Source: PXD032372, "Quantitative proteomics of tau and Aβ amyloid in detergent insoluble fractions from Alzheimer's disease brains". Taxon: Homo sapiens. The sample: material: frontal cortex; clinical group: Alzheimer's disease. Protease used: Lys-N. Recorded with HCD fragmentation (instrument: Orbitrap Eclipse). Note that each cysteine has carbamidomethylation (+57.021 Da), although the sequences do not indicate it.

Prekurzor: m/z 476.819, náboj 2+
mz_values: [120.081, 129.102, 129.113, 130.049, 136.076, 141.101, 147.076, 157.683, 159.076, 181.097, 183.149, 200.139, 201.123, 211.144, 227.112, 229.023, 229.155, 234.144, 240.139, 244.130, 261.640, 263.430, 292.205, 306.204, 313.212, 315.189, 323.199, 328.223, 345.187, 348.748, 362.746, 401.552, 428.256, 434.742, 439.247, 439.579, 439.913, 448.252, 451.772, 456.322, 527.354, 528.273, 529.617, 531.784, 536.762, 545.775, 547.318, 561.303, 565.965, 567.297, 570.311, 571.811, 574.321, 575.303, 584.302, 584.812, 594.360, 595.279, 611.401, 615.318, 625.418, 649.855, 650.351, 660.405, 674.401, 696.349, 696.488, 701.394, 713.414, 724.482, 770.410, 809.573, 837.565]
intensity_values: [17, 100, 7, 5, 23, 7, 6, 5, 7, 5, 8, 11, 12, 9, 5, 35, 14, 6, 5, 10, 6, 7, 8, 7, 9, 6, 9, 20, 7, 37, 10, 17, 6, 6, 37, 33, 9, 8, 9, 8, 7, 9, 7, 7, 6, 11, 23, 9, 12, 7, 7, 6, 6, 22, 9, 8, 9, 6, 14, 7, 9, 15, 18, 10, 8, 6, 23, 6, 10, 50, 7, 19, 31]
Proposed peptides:
* KRVQVILP, very likely
Modified residues: none | Chemical formula: C44H81N13O10 | Bond coverage: 3 of 7 | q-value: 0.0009 | Order taken from the database: K1-V5
Fragment ions: 129.113 [R immonium], 211.144 [y2-H2O], 229.155 [y2], 306.204 [b5²⁺], 362.746 [b6²⁺], 611.401 [b5], 696.488 [a6], 724.482 [b6], 809.573 [a7], 837.565 [b7]